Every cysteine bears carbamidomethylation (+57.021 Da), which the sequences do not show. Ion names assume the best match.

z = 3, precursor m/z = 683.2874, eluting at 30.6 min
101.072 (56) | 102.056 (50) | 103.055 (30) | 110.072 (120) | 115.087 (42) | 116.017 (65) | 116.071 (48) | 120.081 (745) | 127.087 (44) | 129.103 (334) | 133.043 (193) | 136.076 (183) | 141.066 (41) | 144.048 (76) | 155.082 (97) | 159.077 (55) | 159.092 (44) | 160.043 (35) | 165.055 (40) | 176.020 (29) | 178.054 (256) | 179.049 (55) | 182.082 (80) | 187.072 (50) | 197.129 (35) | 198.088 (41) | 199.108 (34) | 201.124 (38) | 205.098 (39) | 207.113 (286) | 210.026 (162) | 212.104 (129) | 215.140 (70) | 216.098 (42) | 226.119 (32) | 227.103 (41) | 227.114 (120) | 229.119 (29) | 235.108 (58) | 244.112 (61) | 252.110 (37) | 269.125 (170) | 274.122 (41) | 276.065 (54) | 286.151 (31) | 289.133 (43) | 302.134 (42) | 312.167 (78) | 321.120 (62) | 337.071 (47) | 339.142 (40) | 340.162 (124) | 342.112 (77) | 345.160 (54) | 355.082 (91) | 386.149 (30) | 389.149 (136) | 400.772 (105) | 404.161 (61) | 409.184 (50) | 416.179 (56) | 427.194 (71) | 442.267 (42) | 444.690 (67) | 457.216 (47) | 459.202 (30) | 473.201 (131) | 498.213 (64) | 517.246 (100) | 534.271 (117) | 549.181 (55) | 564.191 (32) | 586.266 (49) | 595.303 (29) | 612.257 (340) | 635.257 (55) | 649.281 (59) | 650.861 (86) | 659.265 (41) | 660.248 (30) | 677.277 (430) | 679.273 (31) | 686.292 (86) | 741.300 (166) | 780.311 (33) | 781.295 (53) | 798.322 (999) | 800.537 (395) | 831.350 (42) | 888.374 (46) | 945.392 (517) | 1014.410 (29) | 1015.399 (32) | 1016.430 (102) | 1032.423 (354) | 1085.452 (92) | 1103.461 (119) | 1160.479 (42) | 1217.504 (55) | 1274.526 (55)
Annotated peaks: 182.08 -> y1; 342.11 -> y2; 498.21 -> y3; 612.26 -> y4; 741.30 -> y5; 798.32 -> y6; 1032.42 -> y8; 1160.48 -> y10; 1217.50 -> y11; 1274.53 -> y12; 686.29 -> y13++; 289.13 -> b2; 404.16 -> b3; 517.25 -> b4; 677.28 -> b5; 339.14 -> b5++; 831.35 -> b7; 416.18 -> b7++; 888.37 -> b8; 444.69 -> b8++; 945.39 -> b9; 473.20 -> b9++; 1016.43 -> b10; 1103.46 -> b11; 780.31 -> y6-H2O; 781.30 -> y6-NH3; 1014.41 -> y8-H2O; 1015.40 -> y8-NH3; 386.15 -> b3-H2O; 659.27 -> b5-H2O; 660.25 -> b5-NH3; 1085.45 -> b11-H2O; 649.28 -> a5; 127.09 -> int PG-CO; 141.07 -> int AS-H2O; 155.08 -> int PG; 159.08 -> int AS; 187.07 -> int GE; 198.09 -> int GAS-H2O; 201.12 -> int DL-CO; 205.10 -> int FG; 207.11 -> int SF-CO; 212.10 -> int PGG; 216.10 -> int GAS; 229.12 -> int DL; 235.11 -> int SF; 269.13 -> int PGGG; 274.12 -> int LC; 276.07 -> int CD; 340.16 -> int PGGGA; 389.15 -> int CDL; 427.19 -> int PGGGAS; 457.22 -> int GENR; 549.18 -> int CDLC; 102.06 -> E immonium; 120.08 -> F immonium; 133.04 -> C(cam) immonium; 136.08 -> Y immonium
Peptide call: KCDLCPGGGASFGENRCY, probability 0.99
Mods: only the fixed ones
Elemental formula: C83H126N26O29S3
Calculated mass: 2046.8346 Da
Precursor error: +2.8 ppm
Share of listed intensity explained: 69%
Backbone bonds with an ion: 16 of 17
Precursor neutral mass: 2046.840 Da
Order not fixed by the main ion series: K1-C2

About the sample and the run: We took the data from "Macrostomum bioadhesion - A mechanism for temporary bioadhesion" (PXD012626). This one is from Macrostomum lignano. The proteins underwent Lys-N digestion. These are HCD spectra acquired on Q Exactive.